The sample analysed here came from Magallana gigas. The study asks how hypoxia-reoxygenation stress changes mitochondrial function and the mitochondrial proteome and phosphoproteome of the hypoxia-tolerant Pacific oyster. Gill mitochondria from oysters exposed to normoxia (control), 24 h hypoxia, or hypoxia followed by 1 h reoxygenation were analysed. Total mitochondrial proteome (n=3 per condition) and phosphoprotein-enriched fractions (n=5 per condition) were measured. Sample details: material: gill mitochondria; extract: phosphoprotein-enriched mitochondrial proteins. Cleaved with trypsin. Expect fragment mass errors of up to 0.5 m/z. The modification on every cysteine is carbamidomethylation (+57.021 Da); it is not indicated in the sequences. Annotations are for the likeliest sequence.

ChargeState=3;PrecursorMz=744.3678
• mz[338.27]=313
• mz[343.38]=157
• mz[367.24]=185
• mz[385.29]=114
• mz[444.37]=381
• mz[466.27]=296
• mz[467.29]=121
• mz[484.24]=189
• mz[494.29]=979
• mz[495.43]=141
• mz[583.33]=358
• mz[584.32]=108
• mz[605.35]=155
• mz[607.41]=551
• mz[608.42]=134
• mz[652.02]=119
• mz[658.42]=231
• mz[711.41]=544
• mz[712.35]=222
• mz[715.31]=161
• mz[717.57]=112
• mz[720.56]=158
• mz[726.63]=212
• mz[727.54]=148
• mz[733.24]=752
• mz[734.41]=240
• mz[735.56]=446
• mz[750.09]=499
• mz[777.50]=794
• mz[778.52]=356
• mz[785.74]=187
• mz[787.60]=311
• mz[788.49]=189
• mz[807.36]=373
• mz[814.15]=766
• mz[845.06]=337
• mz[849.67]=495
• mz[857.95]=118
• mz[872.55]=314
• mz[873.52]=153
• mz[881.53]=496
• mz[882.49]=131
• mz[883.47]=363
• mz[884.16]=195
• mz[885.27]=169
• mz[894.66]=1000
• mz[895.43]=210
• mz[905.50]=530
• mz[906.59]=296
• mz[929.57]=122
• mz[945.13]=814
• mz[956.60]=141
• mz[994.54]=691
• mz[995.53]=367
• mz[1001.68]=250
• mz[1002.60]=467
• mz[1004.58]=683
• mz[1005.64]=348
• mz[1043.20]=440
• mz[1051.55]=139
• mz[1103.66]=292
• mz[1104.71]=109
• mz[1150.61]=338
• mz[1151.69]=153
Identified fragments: y3+ +PVK = 343.38 | y4+ +T = 444.37 | y6+ +DV = 658.42 | y8+ +DV = 872.55 | y9+ +E = 1001.68 | y11++ +DW = 652.02 | y13++ +PV = 750.09 | y14++ +A = 785.74 | y15++ +G = 814.15 | y16++ +A = 849.67 | b6+ = 605.35 | b8+ +GA = 733.24 | b10+ +PV = 929.57 | b15++ = 787.60 | b16++ +D = 845.06 | b17++ +V = 894.66 | b18++ +T = 945.13 | b20++ +PV = 1043.20 | b8-H2O+ = 715.31 | b8+ 13C = 734.41 | y8+ 13C = 873.52
Peptide matches:
* DIFSAAGAPVDWEDVDVTPVK, 0.99
Modified residues: none | Calculated mass: 2230.0794 Da | Precursor mass error: +1.0 ppm | Matched intensity: 37% | Bonds covered: 12 of 20 | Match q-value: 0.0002 | Precursor neutral mass: 2230.082 Da | Residues whose order the peaks leave open: D1-A5, P9-V10, D11-W12, D14-V15, P19-V20